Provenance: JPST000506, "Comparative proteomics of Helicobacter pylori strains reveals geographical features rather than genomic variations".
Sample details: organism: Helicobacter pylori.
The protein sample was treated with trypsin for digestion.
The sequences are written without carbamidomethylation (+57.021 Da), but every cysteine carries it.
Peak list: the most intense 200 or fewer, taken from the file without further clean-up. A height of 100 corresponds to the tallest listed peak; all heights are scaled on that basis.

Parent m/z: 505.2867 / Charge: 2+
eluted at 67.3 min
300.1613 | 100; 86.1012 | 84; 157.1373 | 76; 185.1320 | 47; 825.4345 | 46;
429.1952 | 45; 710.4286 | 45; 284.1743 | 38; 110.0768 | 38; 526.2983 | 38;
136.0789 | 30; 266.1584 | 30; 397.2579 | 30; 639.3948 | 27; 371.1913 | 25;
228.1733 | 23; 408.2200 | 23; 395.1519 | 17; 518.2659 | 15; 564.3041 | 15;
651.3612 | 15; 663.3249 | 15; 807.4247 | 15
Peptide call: ALDAIEIHK, 99%
Mods: none; Monoisotopic mass: 1008.5604 Da; Bond coverage: 6 of 8; Protein's organism: Helicobacter pylori
What each peak is: 157.1373 a2; 185.1320 b2; 284.1743 y2; 300.1613 b3; 371.1913 b4; 397.2579 y3; 526.2983 y4; 639.3948 y5; 710.4286 y6; 807.4247 y7-H2O; 825.4345 y7